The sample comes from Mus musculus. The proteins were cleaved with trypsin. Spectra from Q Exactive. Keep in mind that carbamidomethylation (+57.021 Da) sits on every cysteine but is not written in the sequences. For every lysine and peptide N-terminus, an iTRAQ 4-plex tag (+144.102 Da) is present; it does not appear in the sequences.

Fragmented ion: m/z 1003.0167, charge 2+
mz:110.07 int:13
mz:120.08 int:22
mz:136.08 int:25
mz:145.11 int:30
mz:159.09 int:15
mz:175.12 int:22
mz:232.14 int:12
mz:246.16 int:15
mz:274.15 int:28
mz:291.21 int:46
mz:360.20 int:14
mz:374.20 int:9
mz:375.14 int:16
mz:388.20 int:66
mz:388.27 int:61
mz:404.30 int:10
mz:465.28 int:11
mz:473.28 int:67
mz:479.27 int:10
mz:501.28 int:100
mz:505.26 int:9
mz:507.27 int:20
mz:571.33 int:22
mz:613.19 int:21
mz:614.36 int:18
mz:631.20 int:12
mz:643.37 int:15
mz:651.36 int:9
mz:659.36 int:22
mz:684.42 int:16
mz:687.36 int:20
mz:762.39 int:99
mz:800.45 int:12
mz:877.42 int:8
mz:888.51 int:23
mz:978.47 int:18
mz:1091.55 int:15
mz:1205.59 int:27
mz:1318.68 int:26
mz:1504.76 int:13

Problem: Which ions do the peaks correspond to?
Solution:
* 175.12 = y1
* 232.14 = y2
* 505.26 = y4
* 762.39 = y7
* 877.42 = y8
* 978.47 = y9
* 1091.55 = y10
* 1205.59 = y11
* 1318.68 = y12
* 1504.76 = y13
* 274.15 = b1
* 388.20 = b2
* 501.28 = b3
* 687.36 = b4
* 800.45 = b5
* 375.14 = y3-NH3
* 246.16 = a1
* 360.20 = a2
* 473.28 = a3
* 659.36 = a4
* 159.09 = W immonium
* 145.11 = intact tag

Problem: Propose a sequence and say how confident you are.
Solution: ENLWLNLTDGSILCGR
ID confidence: secure, 99%
Other possibilities: n/a

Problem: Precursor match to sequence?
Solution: Taking 1003.0183 as the calculated m/z, the error equals -1.6 ppm.

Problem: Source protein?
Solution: Ubiquitin carboxyl-terminal hydrolase 5 (Usp5, P56399), residues 206 to 221.

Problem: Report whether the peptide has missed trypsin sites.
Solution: The peptide contains none.

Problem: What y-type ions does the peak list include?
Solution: y1, y2, y4, y7, y8, y9, y10, y11, y12 and y13.